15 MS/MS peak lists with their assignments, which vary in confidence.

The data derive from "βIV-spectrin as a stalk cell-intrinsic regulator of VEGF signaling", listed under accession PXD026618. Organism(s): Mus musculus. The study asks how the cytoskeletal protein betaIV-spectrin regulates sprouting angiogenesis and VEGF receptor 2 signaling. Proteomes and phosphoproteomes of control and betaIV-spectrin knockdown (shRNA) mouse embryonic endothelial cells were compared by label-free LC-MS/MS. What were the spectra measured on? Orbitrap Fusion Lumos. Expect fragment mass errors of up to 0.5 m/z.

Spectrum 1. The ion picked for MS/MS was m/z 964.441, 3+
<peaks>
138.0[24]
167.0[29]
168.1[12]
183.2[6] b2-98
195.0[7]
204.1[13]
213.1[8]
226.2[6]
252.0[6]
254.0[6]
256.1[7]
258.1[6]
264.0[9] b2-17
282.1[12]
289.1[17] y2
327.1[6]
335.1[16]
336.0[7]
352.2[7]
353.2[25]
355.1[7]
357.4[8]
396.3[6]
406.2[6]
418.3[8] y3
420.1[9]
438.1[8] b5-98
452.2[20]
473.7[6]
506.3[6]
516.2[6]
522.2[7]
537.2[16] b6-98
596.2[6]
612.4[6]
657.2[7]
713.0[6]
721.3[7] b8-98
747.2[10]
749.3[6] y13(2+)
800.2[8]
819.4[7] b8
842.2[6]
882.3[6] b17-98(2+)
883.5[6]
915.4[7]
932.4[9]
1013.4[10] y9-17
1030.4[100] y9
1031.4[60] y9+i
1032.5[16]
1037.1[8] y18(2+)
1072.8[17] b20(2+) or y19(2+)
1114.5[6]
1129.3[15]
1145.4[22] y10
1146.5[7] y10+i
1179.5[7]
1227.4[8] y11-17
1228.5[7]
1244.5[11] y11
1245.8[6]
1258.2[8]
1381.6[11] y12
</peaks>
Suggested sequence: LS(+79.97)PSAVLAQDFSVDHVDPGEETVENR, probability 85%; LSPS(+79.97)AVLAQDFSVDHVDPGEETVENR, probability 15%
Explained intensity: 45%

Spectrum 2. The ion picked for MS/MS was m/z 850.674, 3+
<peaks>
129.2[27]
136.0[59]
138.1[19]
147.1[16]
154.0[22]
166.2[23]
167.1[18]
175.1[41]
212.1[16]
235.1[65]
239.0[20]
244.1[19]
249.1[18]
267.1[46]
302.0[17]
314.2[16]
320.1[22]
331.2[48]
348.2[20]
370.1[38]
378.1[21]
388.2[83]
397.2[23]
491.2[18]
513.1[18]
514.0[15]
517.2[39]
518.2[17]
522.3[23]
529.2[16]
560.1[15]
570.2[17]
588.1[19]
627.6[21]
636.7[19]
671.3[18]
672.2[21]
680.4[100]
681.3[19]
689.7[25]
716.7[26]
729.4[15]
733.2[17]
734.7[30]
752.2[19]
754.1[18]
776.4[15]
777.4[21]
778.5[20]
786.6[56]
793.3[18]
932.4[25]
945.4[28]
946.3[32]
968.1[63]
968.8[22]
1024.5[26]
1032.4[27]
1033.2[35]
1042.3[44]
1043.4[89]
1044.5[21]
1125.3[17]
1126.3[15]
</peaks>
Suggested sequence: unidentified

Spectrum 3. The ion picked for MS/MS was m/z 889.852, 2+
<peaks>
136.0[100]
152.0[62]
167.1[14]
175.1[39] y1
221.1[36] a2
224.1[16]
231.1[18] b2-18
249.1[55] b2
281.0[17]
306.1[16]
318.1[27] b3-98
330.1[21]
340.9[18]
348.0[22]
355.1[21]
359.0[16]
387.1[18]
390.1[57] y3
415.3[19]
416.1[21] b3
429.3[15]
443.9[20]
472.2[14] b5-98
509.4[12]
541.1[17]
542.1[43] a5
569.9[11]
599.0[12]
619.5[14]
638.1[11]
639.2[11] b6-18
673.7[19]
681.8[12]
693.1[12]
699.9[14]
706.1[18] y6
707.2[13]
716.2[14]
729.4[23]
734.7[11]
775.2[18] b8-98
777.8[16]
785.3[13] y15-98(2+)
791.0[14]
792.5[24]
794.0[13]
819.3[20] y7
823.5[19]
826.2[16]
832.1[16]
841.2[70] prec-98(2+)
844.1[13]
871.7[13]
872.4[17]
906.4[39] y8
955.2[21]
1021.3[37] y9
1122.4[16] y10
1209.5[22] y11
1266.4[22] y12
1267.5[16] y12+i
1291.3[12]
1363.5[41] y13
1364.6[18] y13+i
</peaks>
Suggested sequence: (-17.03)-QHS(+79.97)PGSTDSLSNDSQR, probability 99%
Explained intensity: 46%

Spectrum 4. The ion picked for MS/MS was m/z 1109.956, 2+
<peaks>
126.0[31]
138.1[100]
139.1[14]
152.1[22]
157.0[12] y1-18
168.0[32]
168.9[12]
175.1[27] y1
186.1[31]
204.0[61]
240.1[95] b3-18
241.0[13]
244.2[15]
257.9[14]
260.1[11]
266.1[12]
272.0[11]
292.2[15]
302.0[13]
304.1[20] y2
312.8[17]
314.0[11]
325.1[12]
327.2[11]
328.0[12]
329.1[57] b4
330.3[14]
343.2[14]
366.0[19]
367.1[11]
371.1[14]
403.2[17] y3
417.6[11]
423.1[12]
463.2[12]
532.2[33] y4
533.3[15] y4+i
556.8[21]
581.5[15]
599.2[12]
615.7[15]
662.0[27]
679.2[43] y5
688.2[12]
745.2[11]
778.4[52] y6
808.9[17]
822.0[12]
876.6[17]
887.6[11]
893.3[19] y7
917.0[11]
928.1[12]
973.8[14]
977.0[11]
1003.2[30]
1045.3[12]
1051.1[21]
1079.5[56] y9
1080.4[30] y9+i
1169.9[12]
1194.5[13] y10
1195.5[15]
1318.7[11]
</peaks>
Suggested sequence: GTVAVGDS(+79.97)EEDGEDVFEVER, probability 99%
Explained intensity: 35%

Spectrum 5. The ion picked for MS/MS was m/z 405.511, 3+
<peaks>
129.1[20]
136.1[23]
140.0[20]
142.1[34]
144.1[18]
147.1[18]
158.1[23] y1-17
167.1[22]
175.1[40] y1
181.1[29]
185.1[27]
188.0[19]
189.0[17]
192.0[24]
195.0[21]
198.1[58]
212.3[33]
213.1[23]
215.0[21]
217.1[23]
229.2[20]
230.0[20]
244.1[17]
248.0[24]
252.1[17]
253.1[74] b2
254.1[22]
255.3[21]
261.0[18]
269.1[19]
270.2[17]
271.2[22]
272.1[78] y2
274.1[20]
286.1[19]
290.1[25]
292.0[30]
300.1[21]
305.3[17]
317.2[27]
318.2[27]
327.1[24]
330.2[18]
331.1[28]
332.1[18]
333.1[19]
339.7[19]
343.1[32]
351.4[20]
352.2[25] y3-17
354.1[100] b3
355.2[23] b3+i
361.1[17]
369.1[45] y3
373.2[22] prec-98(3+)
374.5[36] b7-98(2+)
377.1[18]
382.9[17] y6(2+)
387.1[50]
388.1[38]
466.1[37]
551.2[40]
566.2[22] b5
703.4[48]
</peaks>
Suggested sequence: HDTPDLS(+79.97)PPR, probability 98%
Explained intensity: 28%

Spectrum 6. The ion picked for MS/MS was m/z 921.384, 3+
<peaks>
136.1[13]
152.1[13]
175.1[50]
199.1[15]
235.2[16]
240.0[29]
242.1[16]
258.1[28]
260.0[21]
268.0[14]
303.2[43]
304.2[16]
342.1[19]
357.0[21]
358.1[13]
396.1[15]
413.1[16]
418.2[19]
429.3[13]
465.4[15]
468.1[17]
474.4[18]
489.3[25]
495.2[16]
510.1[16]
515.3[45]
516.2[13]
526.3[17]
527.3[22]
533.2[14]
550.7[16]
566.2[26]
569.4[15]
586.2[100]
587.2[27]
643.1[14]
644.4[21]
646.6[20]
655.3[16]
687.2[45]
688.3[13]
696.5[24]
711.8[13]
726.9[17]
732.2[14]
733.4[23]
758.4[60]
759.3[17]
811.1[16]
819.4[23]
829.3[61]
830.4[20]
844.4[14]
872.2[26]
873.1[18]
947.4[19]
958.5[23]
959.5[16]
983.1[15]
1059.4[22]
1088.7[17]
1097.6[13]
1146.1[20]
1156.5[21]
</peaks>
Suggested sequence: no peptide assigned

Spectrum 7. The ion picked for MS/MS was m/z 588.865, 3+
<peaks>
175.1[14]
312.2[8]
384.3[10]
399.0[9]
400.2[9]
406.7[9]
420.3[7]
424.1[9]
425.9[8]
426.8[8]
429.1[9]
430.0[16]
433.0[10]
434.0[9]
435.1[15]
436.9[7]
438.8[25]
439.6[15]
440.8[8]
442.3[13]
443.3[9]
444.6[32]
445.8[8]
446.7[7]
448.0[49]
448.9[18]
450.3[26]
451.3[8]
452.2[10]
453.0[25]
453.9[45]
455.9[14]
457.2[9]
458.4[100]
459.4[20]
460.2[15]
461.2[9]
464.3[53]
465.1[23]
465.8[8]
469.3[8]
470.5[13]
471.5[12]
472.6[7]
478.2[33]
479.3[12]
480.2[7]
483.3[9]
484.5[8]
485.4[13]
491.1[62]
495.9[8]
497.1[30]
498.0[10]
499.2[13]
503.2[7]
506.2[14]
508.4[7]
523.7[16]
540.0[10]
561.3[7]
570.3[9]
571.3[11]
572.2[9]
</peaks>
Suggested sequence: unidentified

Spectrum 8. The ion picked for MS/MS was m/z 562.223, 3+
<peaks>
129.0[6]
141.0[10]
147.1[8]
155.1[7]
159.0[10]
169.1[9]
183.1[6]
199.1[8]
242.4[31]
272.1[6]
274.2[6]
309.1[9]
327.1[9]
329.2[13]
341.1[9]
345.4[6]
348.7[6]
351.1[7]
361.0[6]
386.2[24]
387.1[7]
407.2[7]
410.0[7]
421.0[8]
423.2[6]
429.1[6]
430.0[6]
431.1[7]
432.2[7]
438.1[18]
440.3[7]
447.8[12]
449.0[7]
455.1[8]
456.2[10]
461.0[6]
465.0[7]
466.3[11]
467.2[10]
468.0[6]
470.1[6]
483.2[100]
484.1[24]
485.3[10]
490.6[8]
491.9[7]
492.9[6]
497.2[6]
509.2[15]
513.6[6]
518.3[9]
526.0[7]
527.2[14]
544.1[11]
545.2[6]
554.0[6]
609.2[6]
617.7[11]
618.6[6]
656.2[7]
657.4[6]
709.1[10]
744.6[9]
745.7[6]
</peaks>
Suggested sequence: no peptide assigned

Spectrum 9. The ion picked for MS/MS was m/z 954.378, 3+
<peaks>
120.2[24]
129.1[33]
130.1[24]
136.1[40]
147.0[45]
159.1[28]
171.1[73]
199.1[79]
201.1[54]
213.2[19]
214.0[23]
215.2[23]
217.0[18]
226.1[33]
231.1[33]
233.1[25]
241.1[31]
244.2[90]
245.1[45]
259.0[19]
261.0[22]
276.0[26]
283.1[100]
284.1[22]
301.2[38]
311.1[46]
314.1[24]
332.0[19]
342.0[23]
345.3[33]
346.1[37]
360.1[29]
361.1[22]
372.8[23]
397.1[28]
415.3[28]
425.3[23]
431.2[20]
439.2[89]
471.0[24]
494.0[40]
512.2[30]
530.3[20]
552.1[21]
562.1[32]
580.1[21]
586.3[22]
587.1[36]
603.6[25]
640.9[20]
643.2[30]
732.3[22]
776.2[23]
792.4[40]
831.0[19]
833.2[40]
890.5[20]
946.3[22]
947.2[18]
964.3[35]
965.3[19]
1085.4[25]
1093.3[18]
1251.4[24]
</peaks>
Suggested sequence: unassigned

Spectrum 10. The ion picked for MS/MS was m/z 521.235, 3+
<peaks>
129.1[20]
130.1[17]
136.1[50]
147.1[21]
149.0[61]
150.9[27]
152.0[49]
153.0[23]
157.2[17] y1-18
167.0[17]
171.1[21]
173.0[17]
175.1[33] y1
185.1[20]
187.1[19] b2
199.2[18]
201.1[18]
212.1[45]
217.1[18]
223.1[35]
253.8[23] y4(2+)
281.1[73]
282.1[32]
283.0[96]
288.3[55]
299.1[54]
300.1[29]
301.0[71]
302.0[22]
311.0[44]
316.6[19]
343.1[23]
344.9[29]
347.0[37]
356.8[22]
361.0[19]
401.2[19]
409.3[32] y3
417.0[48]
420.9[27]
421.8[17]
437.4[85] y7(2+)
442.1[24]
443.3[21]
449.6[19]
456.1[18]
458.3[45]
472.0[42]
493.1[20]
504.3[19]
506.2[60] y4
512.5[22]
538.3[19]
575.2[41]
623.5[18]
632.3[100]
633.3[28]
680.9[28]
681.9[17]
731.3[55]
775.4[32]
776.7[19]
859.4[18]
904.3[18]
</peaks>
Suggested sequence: VSQSSAESLS(+79.97)PSFR, probability 98%
Explained intensity: 13%

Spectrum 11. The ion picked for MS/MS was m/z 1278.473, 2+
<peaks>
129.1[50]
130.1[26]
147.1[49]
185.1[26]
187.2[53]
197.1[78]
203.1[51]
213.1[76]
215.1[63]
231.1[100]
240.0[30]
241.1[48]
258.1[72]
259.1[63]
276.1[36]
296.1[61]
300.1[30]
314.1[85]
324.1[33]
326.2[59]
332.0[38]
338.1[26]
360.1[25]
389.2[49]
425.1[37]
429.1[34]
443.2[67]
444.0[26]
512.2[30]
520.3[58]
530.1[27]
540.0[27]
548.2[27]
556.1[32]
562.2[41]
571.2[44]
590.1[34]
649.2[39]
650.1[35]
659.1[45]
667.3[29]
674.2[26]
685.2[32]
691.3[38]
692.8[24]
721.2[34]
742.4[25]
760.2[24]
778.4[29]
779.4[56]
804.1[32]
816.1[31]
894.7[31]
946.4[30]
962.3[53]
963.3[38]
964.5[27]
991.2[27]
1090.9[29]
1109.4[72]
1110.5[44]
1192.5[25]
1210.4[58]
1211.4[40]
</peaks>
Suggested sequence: unidentified

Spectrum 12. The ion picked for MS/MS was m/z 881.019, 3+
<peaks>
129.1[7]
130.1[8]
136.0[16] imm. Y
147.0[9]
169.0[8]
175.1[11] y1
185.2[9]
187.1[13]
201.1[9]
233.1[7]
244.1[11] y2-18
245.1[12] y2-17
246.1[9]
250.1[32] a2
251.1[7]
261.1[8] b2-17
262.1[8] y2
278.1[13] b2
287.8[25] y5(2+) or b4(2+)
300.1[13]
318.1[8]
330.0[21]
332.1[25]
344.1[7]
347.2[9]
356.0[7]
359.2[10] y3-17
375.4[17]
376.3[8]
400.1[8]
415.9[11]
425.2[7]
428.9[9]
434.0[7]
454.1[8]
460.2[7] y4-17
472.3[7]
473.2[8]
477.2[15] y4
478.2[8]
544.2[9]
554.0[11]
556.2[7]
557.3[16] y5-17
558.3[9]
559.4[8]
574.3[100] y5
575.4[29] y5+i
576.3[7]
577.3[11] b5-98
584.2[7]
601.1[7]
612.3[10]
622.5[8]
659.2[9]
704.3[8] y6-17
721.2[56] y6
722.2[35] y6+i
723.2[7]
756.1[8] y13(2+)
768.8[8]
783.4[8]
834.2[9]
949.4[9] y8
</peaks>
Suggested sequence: NYS(+79.97)ETIEVDDSDEDDIFPTNSR, probability 45%; NYSETIEVDDS(+79.97)DEDDIFPTNSR, probability 30%; NYSET(+79.97)IEVDDSDEDDIFPTNSR, probability 20%

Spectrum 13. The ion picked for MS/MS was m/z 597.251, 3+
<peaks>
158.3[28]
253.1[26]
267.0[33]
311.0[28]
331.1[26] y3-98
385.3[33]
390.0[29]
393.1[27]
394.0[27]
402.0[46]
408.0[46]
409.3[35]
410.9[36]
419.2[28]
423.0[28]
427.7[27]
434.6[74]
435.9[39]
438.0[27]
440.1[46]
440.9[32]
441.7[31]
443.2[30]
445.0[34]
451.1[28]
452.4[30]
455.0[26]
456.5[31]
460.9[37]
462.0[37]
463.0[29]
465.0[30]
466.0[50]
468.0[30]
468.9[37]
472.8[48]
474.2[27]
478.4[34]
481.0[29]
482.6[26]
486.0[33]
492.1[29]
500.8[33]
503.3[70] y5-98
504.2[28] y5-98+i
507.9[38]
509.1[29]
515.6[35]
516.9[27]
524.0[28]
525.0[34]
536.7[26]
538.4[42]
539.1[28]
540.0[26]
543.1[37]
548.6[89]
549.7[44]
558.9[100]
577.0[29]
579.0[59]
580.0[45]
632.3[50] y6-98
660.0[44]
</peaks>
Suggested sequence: EEDPHTTLHETASS(+79.97)R, probability 65%; EEDPHTTLHETAS(+79.97)SR, probability 30%

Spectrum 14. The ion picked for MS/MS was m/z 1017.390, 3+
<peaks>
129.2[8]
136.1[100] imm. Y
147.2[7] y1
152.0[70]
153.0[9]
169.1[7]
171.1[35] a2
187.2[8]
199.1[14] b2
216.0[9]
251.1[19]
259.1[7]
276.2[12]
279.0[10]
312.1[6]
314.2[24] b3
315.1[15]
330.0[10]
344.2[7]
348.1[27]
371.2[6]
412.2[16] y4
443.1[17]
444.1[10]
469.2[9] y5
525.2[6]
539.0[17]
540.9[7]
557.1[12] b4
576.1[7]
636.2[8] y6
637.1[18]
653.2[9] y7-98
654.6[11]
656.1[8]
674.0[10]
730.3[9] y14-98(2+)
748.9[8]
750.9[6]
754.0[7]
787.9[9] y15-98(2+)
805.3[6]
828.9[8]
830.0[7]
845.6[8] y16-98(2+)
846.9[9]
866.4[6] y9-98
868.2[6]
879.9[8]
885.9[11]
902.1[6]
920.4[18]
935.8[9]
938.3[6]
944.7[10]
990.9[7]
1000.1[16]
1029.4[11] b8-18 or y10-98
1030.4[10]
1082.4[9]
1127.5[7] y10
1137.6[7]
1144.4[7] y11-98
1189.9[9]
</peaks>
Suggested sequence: VVDY(+79.97)SQFQESDDADEDYGRDS(+79.97)GPPAK, probability 60%; VVDYS(+79.97)QFQESDDADEDYGRDS(+79.97)GPPAK, probability 30%; VVDYSQFQES(+79.97)DDADEDYGRDS(+79.97)GPPAK, probability 10%

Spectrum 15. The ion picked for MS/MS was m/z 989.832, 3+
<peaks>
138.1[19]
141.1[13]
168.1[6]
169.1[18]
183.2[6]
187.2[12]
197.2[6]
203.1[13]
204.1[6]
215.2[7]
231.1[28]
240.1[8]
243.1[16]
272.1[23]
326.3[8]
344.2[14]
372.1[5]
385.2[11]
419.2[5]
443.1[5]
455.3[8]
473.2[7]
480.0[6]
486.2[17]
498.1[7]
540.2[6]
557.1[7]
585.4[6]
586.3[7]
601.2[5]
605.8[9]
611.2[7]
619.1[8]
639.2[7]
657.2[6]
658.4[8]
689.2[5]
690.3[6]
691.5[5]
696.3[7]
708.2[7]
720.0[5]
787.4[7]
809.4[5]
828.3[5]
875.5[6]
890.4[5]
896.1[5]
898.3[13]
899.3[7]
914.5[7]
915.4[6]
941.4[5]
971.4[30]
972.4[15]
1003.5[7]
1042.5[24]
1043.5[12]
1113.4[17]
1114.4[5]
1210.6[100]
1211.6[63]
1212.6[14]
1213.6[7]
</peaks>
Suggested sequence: unassigned